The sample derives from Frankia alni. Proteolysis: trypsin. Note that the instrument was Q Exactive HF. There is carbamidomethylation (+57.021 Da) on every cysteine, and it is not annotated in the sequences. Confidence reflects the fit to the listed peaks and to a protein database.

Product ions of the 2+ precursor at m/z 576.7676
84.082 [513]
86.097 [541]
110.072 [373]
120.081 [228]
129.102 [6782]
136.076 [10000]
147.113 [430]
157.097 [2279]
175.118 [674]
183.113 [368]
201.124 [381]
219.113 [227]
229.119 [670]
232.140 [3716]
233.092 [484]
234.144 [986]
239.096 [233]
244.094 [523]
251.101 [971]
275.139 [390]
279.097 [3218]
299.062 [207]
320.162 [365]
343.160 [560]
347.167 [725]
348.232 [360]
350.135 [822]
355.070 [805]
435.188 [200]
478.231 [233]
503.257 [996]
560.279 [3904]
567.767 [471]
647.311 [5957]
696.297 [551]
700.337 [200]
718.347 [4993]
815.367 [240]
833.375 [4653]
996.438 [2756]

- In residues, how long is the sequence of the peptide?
  The peptide is 12 residues long.

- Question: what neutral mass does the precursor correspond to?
  1151.521 Da = 2 × (m/z − 1.00728).

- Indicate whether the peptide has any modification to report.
  No, none.

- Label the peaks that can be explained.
  * 175.118 = y1 +R
* 232.140 = y2 +G
* 347.167 = y3 +D
* 503.257 = y5 +GV
* 560.279 = y6 +G
* 647.311 = y7 +S
* 718.347 = y8 +A
* 833.375 = y9 +D
* 996.438 = y10 +Y
* 157.097 = b2 +GV
* 320.162 = b3 +Y
* 435.188 = b4 +D
* 700.337 = y8-18
* 815.367 = y9-18
* 129.102 = a2
* 567.767 = parent-18^2
* 251.101 = int(YD-28)
* 279.097 = int(YD)
* 350.135 = int(YDA)
* 136.076 = Imm-Y

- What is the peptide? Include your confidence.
  GVYDASGGVDGR (prob. 0.99)

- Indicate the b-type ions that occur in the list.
  b2, b3 and b4.

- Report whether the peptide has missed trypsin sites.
  Missed cleavages: none.

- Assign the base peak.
  The identity of the m/z 136.076 peak is Imm-Y: the immonium ion of tyrosine.